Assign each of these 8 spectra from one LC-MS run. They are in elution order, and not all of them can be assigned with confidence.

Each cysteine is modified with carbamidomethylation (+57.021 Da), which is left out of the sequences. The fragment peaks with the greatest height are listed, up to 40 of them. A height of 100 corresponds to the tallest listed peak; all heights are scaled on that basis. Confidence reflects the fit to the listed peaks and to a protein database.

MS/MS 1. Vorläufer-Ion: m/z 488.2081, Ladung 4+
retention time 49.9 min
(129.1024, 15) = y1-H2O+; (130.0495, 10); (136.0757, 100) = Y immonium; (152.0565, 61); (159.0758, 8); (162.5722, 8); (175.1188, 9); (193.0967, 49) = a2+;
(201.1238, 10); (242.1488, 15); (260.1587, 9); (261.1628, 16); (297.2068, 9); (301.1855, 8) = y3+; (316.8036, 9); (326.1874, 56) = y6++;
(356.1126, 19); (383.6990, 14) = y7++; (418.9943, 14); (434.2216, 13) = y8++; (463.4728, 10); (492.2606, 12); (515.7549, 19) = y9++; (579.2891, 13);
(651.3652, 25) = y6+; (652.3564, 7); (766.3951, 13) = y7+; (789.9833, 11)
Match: GYTS[Phospho]DSEVYTDHGRPGK picked at isotope +1
Match confidence: speculative, 30%
Alternative assignments: GY[Phospho]TSDSEVYTDHGRPGK picked at isotope +1 (speculative, 20%); GYTSDS[Phospho]EVYTDHGRPGK picked at isotope +1 (speculative, 20%); GYT[Phospho]SDSEVYTDHGRPGK picked at isotope +1 (speculative, 15%)
The doubt is over which residue is modified.

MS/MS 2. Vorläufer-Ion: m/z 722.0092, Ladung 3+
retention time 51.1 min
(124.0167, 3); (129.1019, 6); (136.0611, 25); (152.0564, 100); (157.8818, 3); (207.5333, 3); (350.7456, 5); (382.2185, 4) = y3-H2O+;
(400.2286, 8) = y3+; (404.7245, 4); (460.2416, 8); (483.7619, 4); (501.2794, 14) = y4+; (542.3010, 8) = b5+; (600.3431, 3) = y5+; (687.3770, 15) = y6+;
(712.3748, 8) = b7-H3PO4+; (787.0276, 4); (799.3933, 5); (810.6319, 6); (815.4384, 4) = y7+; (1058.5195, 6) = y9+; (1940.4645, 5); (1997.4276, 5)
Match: RQGSITS[Phospho]PQANEQSVTPQR
Match confidence: fair, 75%
Alternative assignments: RQGSIT[Phospho]SPQANEQSVTPQR (speculative, 15%)
The doubt is over which residue is modified.

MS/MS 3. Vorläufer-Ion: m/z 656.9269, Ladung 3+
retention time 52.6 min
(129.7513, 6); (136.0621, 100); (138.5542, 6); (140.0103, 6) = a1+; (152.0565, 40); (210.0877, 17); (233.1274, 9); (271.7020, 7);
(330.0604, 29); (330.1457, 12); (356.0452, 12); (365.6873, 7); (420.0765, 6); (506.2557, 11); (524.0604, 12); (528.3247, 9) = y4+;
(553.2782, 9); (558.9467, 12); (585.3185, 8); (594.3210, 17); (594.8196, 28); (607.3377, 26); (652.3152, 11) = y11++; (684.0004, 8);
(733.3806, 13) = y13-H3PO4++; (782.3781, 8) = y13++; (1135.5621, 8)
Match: S[Phospho]AS[Phospho]PYPSHSLSS[Phospho]PQRK
Match confidence: speculative, 35%
Alternative assignments: S[Phospho]AS[Phospho]PYPSHSLS[Phospho]SPQRK (speculative, 10%); S[Phospho]AS[Phospho]PYPSHS[Phospho]LSSPQRK (speculative, 10%); S[Phospho]AS[Phospho]PYPS[Phospho]HSLSSPQRK (speculative, 5%); anything else (tentative, 40%)
The doubt is over which residue is modified.

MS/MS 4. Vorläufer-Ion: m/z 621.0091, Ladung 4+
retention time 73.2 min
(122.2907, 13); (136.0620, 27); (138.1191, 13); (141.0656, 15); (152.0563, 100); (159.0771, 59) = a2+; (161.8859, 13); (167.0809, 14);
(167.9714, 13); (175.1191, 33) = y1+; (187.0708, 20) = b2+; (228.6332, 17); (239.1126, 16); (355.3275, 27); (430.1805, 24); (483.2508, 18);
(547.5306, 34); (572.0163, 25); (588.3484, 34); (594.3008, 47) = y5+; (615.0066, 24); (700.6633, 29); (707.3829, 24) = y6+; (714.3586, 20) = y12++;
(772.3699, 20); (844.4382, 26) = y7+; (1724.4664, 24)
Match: GELS[Phospho]RS[Phospho]PS[Phospho]PFTHTHLAQGYR
Match confidence: fair, 75%
Alternative assignments: anything else (speculative, 25%)

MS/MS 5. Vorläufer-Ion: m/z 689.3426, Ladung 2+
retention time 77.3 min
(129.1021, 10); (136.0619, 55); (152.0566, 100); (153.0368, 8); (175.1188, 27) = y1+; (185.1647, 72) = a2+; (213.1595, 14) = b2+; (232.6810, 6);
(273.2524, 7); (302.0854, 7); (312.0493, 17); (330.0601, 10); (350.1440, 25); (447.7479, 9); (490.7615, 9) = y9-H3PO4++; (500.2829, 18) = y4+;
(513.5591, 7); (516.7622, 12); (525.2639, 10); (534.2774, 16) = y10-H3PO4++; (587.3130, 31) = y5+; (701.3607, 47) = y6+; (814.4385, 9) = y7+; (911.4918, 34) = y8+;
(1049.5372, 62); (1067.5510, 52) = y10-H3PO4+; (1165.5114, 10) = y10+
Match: IVSS[Phospho]PLNSPLDR
Match confidence: good, 95%

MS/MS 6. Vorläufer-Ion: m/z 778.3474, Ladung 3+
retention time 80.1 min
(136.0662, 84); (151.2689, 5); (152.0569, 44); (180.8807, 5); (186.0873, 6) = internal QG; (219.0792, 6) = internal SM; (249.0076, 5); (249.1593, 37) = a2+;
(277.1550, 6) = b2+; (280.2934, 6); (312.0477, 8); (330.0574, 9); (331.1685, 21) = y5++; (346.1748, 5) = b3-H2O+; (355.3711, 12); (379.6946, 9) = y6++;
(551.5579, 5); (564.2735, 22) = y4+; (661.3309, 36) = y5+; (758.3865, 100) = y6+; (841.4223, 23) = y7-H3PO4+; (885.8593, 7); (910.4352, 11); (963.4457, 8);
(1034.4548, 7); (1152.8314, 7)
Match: YLSMSQGAVANANST[Phospho]PPPYER
Match confidence: fair, 80%
Alternative assignments: YLSMSQGAVANANS[Phospho]TPPPYER (speculative, 5%)
The doubt is over which residue is modified.

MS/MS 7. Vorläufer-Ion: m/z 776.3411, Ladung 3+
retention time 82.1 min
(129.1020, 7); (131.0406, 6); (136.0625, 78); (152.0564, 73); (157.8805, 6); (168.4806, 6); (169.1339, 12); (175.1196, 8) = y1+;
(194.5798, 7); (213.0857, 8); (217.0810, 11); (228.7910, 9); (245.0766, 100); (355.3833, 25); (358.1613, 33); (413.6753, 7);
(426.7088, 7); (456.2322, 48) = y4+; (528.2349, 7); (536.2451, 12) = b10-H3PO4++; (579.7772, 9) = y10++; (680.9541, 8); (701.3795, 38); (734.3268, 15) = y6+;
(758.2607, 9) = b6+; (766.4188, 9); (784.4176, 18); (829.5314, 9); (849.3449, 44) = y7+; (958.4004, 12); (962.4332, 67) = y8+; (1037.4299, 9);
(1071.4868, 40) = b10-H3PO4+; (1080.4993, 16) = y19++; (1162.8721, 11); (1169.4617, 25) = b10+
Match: S[Phospho]FDDRGPSLNPVLDYDHGSR
Match confidence: good, 85%
Alternative assignments: SFDDRGPS[Phospho]LNPVLDYDHGSR (speculative, 5%)
The doubt is over which residue is modified.

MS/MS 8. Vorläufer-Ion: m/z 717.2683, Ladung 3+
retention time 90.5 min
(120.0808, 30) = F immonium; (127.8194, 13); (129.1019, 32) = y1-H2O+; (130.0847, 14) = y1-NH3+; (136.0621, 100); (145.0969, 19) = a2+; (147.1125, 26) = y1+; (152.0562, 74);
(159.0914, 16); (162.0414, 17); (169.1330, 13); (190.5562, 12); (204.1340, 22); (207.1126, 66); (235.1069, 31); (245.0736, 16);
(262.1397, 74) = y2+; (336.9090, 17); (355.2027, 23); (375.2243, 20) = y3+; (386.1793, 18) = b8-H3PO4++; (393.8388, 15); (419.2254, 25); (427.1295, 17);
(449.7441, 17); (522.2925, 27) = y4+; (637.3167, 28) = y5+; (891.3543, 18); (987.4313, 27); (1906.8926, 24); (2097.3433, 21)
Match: ATS[Phospho]SHFSASEES[Phospho]MDFLDK picked at isotope +1
Match confidence: speculative, 15%
Alternative assignments: ATSS[Phospho]HFSASEES[Phospho]MDFLDK picked at isotope +1 (speculative, 10%); AT[Phospho]SSHFSASEES[Phospho]MDFLDK picked at isotope +1 (speculative, 10%); ATSSHFS[Phospho]ASEES[Phospho]MDFLDK picked at isotope +1 (speculative, 10%); anything else (tentative, 55%)
The doubt is over which residue is modified.

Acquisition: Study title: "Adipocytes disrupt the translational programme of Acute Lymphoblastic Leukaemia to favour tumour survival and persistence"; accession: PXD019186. The sample derives from Homo sapiens. Sample details: strain: Nalm-6; material: leukaemia cells isolated from co-culture; health: acute lymphoblastic leukaemia; medium: RPMI 1640 with 10% FBS; extract: phosphopeptides (TiO2 enrichment). The proteins had been digested by trypsin. These spectra were measured on Q Exactive.